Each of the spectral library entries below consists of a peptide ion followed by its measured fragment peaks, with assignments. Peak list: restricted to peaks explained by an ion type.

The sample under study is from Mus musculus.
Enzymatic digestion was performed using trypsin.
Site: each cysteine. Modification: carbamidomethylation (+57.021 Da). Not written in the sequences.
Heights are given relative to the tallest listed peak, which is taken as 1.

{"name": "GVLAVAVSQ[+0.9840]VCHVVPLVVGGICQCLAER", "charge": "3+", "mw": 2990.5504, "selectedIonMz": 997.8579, "data": [[101.0710,0.069,"imm Q"],[110.0714,0.110,"imm H"],[129.1021,0.252,"a2"],[143.1172,0.067,"int AV-CO"],[157.0964,0.093,"b2"],[171.1125,0.086,"int AV"],[175.1191,0.378,"y1"],[183.1486,0.293,"int PL-CO"],[185.1280,0.087,"int LA"],[197.1283,0.067,"int VP"],[201.1231,0.120,"int Q[+0.9840]V-CO"],[211.1440,0.554,"int PL"],[228.1338,0.107,"int GGI"],[229.1166,0.061,"int Q[+0.9840]V"],[242.1502,0.097,"int AVA"],[270.1809,0.333,"b3"],[284.1958,0.062,"int VLA"],[304.1611,0.103,"y2"],[310.2122,0.482,"int VPL"],[313.2232,0.080,"a4"],[327.2034,0.111,"int VGGI"],[341.2182,0.398,"b4"],[375.1979,0.162,"y3"],[409.2799,0.124,"int VVPL"],[440.2850,0.212,"b5"],[466.2997,0.086,"int PLVVG"],[468.7074,0.074,"y7++"],[483.3301,0.081,"a6"],[496.2322,0.095,"int VCHV"],[511.3253,0.290,"b6"],[610.3941,0.120,"b7"],[611.8143,0.075,"b12++"],[648.3185,0.139,"y5"],[661.3413,0.078,"b13++"],[710.8856,0.096,"b14++"],[759.4165,0.077,"b15++"],[776.3732,0.122,"y6"],[786.4004,0.091,"y14++"],[786.9036,0.114,"y14++ M+1"],[936.4011,0.473,"y7"],[1049.4980,0.139,"y8"],[1085.5522,0.091,"b11"],[1106.5096,0.405,"y9"],[1163.5278,1.000,"y10"],[1191.6051,0.110,"y21++"],[1222.6411,0.115,"b12"],[1262.5951,0.605,"y11"],[1276.6431,0.161,"y23++"],[1321.6750,0.313,"b13"],[1361.6614,0.248,"y12"],[1420.7646,0.673,"b14"],[1571.7993,0.494,"y14"],[1670.8876,0.075,"y15"]]}
Assignment confidence: high

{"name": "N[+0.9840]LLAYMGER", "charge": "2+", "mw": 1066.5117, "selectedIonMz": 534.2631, "data": [[102.0555,0.038,"imm E"],[104.0535,0.026,"imm M"],[112.0872,0.024,"imm R-NH3"],[136.0756,0.205,"imm Y"],[157.1331,0.115,"int LA-CO"],[158.0922,0.044,"y1-NH3"],[175.1192,0.316,"y1"],[185.1281,0.086,"int LA"],[199.1801,0.099,"int LL-CO"],[201.1232,0.889,"a2"],[207.1133,0.040,"int AY-CO"],[227.1759,0.036,"int LL"],[229.1182,0.495,"b2"],[235.1083,0.042,"int AY"],[342.2002,0.104,"b3"],[344.1556,0.074,"y3-NH3"],[348.1918,0.028,"int LAY"],[361.1823,0.123,"y3"],[385.2456,0.056,"a4"],[413.2430,0.052,"b4"],[475.1932,0.054,"y4-NH3"],[492.2224,0.226,"y4"],[638.2578,0.043,"y5-NH3"],[655.2855,0.715,"y5"],[726.3236,1.000,"y6"],[839.4070,0.553,"y7"]]}
Assignment confidence: very high